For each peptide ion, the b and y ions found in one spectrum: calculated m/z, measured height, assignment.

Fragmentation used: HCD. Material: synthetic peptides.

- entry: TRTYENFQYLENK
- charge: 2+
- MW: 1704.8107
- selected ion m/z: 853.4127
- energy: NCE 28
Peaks
* (147.113; 251) "y1"
* (258.156; 74) "b2"
* (261.156; 999) "y2"
* (390.198; 382) "y3"
* (456.714; 84) "b7(2+)"
* (503.282; 352) "y4"
* (520.743; 135) "b8(2+)"
* (522.267; 54) "b4"
* (602.275; 183) "b9(2+)"
* (651.310; 198) "b5"
* (658.817; 39) "b10(2+)"
* (666.346; 273) "y5"
* (723.338; 60) "b11(2+)"
* (765.353; 130) "b6"
* (794.404; 78) "y6"
* (912.421; 245) "b7"
* (941.473; 58) "y7"
* (1040.480; 695) "b8"
* (1055.516; 121) "y8"
* (1184.558; 40) "y9"
* (1203.543; 566) "b9"
* (1316.627; 539) "b10"
* (1347.622; 28) "y10"
* (1445.670; 741) "b11"
* (1448.669; 86) "y11"
* (1559.713; 160) "b12"

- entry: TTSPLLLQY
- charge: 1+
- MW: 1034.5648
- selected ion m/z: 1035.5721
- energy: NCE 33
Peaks
* (182.081; 69) "y1"
* (203.103; 100) "b2"
* (290.135; 147) "b3"
* (310.140; 697) "y2"
* (387.187; 541) "b4"
* (423.224; 281) "y3"
* (500.271; 999) "b5"
* (536.308; 89) "y4"
* (613.356; 694) "b6"
* (649.392; 22) "y5"
* (726.440; 184) "b7"
* (746.445; 458) "y6"
* (833.477; 33) "y7"
* (854.498; 42) "b8"

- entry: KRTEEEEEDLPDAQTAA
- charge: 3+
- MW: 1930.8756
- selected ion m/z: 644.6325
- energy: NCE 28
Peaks
* (161.092; 330) "y2"
* (262.140; 143) "y3"
* (387.193; 39) "b6(2+)"
* (390.198; 10) "y4"
* (451.714; 102) "b7(2+)"
* (516.236; 137) "b8(2+)"
* (573.749; 408) "b9(2+)"
* (576.262; 80) "y6"
* (630.291; 909) "b10(2+)"
* (644.336; 398) "b5"
* (673.315; 35) "y7"
* (678.818; 64) "b11(2+)"
* (736.331; 999) "b12(2+)"
* (771.850; 783) "b13(2+)"
* (773.379; 38) "b6"
* (835.879; 641) "b14(2+)"
* (886.403; 294) "b15(2+)"
* (902.421; 56) "b7"
* (921.921; 33) "b16(2+)"
* (1031.464; 23) "b8"
* (1146.491; 109) "b9"
* (1259.575; 126) "b10"

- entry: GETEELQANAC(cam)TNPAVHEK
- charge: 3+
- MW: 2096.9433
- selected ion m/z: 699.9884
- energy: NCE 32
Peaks
* (147.113; 74) "y1"
* (187.071; 679) "b2"
* (276.155; 129) "y2"
* (288.119; 219) "b3"
* (340.690; 149) "y6(2+)"
* (397.711; 29) "y7(2+)"
* (413.214; 701) "y3"
* (417.162; 79) "b4"
* (512.283; 175) "y4"
* (546.204; 81) "b5"
* (563.769; 83) "y10(2+)"
* (583.320; 73) "y5"
* (620.791; 116) "y11(2+)"
* (656.309; 213) "y12(2+)"
* (659.288; 71) "b6"
* (680.373; 999) "y6"
* (720.338; 215) "y13(2+)"
* (776.880; 274) "y14(2+)"
* (787.347; 43) "b7"
* (794.416; 310) "y7"
* (841.402; 224) "y15(2+)"
* (858.384; 60) "b8"
* (895.463; 420) "y8"
* (905.923; 84) "y16(2+)"
* (956.447; 151) "y17(2+)"
* (1055.494; 410) "y9"
* (1126.531; 275) "y10"
* (1240.574; 284) "y11"
* (1311.611; 264) "y12"
* (1439.670; 49) "y13"

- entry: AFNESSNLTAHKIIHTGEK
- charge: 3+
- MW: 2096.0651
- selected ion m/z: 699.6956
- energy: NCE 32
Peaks
* (147.113; 245) "y1"
* (219.113; 304) "b2"
* (333.177; 169) "y3"
* (434.225; 335) "y4"
* (531.806; 153) "y9(2+)"
* (571.283; 378) "y5"
* (684.367; 139) "y6"
* (731.412; 222) "y13(2+)"
* (774.928; 469) "y14(2+)"
* (818.444; 811) "y15(2+)"
* (882.955; 410) "b16(2+)"
* (882.966; 410) "y16(2+)"
* (925.547; 202) "y8"
* (939.987; 999) "y17(2+)"
* (1062.605; 211) "y9"
* (1133.643; 149) "y10"

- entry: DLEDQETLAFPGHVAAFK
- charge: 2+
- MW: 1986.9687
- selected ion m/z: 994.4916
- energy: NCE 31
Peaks
* (147.113; 77) "y1"
* (229.118; 201) "b2"
* (294.181; 113) "y2"
* (358.161; 148) "b3"
* (365.218; 80) "y3"
* (436.255; 202) "y4"
* (473.188; 128) "b4"
* (535.324; 112) "y5"
* (601.246; 109) "b5"
* (672.383; 44) "y6"
* (729.404; 41) "y7"
* (730.289; 103) "b6"
* (826.457; 999) "y8"
* (831.337; 90) "b7"
* (944.421; 27) "b8"
* (973.525; 502) "y9"
* (1044.562; 410) "y10"
* (1157.647; 147) "y11"
* (1258.694; 184) "y12"

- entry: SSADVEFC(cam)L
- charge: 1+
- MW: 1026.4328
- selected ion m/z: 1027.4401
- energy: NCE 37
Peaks
* (132.102; 9) "y1"
* (175.071; 457) "b2"
* (292.133; 569) "y2"
* (361.135; 999) "b4"
* (439.201; 28) "y3"
* (460.204; 150) "b5"
* (589.246; 44) "b6"

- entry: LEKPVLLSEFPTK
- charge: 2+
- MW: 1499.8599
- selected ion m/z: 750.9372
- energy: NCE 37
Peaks
* (147.113; 179) "y1"
* (243.134; 187) "b2"
* (248.160; 183) "y2"
* (345.213; 999) "y3"
* (371.229; 44) "b3"
* (468.282; 25) "b4"
* (492.282; 542) "y4"
* (565.826; 49) "y10(2+)"
* (567.350; 32) "b5"
* (627.361; 19) "b11(2+)"
* (629.874; 103) "y11(2+)"
* (680.434; 25) "b6"
* (708.356; 336) "y6"
* (793.518; 19) "b7"
* (821.440; 317) "y7"
* (934.524; 372) "y8"
* (1009.593; 20) "b9"
* (1033.593; 163) "y9"
* (1130.646; 863) "y10"
* (1258.741; 50) "y11"